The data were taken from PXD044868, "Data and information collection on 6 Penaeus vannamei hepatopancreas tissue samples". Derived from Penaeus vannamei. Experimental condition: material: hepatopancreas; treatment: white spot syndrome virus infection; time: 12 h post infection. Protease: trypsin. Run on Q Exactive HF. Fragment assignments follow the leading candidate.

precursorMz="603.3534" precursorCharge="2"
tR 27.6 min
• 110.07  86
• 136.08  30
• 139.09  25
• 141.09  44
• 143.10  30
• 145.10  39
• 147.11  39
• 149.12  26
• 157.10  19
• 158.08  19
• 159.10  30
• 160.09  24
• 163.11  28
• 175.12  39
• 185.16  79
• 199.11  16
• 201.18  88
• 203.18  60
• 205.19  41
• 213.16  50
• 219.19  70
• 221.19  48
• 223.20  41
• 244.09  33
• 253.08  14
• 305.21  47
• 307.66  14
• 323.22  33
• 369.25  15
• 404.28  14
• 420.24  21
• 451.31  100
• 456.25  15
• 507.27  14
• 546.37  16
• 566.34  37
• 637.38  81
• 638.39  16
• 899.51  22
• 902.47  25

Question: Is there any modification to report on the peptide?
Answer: Yep: an iTRAQ 8-plex tag on K8.

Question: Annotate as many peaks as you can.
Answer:
451.31: y(1) +K[iTRAQ8plex]
566.34: y(2) +D
637.38: y(3) +A
213.16: b(2) +LV
456.25: b(4) +EN
185.16: a(2)
305.21: intact tag

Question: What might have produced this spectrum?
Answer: LVENIADK[iTRAQ8plex] (confidence 99%)